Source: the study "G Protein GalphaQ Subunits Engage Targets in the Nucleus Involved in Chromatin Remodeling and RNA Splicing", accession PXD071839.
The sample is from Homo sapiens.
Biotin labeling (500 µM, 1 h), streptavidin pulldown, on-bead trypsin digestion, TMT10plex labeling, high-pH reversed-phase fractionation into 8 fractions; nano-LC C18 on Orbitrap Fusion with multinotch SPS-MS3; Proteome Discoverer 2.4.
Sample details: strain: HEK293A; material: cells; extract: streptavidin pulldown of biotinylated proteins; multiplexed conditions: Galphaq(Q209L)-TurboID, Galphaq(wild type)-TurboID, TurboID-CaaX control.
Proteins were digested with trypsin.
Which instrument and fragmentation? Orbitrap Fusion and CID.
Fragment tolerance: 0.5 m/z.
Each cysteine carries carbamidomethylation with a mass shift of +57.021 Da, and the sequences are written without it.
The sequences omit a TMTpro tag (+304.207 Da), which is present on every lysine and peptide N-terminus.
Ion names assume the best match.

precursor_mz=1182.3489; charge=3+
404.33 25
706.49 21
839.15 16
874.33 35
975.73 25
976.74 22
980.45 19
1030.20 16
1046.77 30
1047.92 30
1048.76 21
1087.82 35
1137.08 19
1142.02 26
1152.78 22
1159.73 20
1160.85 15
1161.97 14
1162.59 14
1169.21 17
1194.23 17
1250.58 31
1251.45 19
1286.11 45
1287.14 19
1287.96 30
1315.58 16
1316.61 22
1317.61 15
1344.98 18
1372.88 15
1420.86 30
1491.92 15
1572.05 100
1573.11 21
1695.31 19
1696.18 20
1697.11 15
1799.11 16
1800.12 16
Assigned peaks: y4 at 706.49 | y7 +GPD at 975.73 | y8 +A at 1046.77 | y9 +I at 1159.73 | y11 +VN at 1372.88 | y15 at 1799.11 | y21 2+ at 1344.98 | b1 +V at 404.33 | b12 2+ at 874.33 | b14 2+ +PD at 980.45 | b17 2+ +VDV at 1137.08 | b19 2+ +NI at 1250.58 | b20 2+ +A at 1286.11 | y9 iso1 at 1160.85 | y15 iso1 at 1800.12
Leading candidate: VPGGEIDASLKAPDVDVNIAGPDAALK
Reliability: very likely
Modified residues: only the fixed ones
Theoretical neutral mass: 3543.9970 Da
Mass error: +7.9 ppm
Share of listed intensity explained: 37%
Protein match: Neuroblast differentiation-associated protein AHNAK (AHNAK, Q09666)
Location: 5046-5072
Measured neutral mass: 3544.025 Da
Order not shown by the fragments: P2-I6, D7-A12, P13-D14, V15-D16, G21-D23, A24-K27